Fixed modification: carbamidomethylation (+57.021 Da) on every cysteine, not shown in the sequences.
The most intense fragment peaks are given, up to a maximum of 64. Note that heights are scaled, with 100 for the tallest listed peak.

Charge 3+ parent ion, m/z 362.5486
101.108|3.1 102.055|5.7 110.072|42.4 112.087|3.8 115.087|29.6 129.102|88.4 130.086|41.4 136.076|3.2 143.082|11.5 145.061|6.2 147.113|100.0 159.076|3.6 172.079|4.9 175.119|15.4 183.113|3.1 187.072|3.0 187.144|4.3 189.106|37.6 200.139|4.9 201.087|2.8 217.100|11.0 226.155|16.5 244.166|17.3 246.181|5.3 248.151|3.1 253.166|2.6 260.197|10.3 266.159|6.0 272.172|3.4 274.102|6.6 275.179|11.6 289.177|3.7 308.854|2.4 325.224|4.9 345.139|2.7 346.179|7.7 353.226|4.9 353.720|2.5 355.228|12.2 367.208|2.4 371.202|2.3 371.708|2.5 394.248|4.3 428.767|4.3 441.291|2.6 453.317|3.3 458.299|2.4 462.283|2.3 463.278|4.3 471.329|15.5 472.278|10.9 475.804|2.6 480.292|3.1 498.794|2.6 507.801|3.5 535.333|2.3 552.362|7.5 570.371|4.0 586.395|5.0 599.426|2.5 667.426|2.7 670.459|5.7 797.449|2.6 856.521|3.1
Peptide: AASGEAKPKVK - near certain, 99%
Mods: none | Molecular formula: C47H84N14O15 | Mass error: -0.1 ppm | From protein: Histone H1.2 (H1-2, P16403) | Position in protein: 111-121 | Neutral mass: 1084.624 Da
Assignments: immonium K at 101.108; immonium E at 102.055; a2 at 115.087; y1-H2O at 129.102; y1-NH3 at 130.086; b2 at 143.082; y1 at 147.113; y2 at 246.181; internal-SGE at 274.102; internal-PKV at 325.224; internal-ASGE at 345.139; y8²⁺ at 428.767; y4-H2O at 453.317; y9-H2O²⁺ at 463.278; y4 at 471.329; y9²⁺ at 472.278; y10-H2O²⁺ at 498.794; y10²⁺ at 507.801; y5 at 599.426; y6 at 670.459; y8 at 856.521

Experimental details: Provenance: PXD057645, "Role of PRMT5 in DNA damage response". The sample comes from Homo sapiens. The digestion used trypsin. Instrument: Orbitrap Exploris 240 (fragmentation by HCD).